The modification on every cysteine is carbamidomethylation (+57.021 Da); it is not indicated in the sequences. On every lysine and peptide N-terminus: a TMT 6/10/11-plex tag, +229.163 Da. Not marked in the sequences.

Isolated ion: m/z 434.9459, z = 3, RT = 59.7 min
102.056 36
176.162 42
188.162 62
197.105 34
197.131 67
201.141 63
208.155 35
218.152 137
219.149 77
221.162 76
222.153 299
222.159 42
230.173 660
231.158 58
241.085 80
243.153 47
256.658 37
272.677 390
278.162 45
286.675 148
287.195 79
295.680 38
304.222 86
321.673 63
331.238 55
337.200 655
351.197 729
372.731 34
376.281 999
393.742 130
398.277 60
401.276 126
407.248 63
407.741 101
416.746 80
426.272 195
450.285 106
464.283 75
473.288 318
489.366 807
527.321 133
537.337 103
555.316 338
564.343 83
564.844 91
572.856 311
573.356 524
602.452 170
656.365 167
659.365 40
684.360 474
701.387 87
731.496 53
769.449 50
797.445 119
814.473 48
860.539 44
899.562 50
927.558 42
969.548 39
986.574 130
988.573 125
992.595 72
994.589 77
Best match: GREEILK
Assignment confidence: fairly confident
Lower-ranked matches: GREELIK (doubtful)
Leucine and isoleucine cannot be told apart here.
Modified residues: only the fixed ones
Formula: C52[13C]8H105N13[15N]2O16
Monoisotopic mass: 1301.8073 Da
Error: +6.6 ppm
Share of listed intensity explained: 53%
Cleavages seen: 6 of 6
Neutral mass: 1301.816 Da
Fragment ions (top candidate): y1+ (376.281) | y2+ (489.366) | y3+ (602.452) | y4+ (731.496) | y5+ (860.539) | b1+ (287.195) | b2++ (222.153) | b3++ (286.675) | b4+ (701.387) | b4++ (351.197) | b5+ (814.473) | b5++ (407.741) | b6+ (927.558) | b6++ (464.283) | b2-NH3+ (426.272) | b3-NH3+ (555.316) | b3-NH3++ (278.162) | b4-NH3+ (684.360) | b5-NH3+ (797.445) | a6+ (899.562) | immonium E (102.056) | tag ion (230.173)

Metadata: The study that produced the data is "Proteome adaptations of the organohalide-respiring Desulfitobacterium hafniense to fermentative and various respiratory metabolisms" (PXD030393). The origin of the sample is Desulfitobacterium hafniense DCB-2. Conditions of this sample: strain: DCB-2; material: cells; extract: OFF-Gel peptide fraction; fraction: 07. The peptides result from digestion with trypsin. Spectra were acquired by HCD fragmentation; the instrument was Orbitrap Fusion Lumos.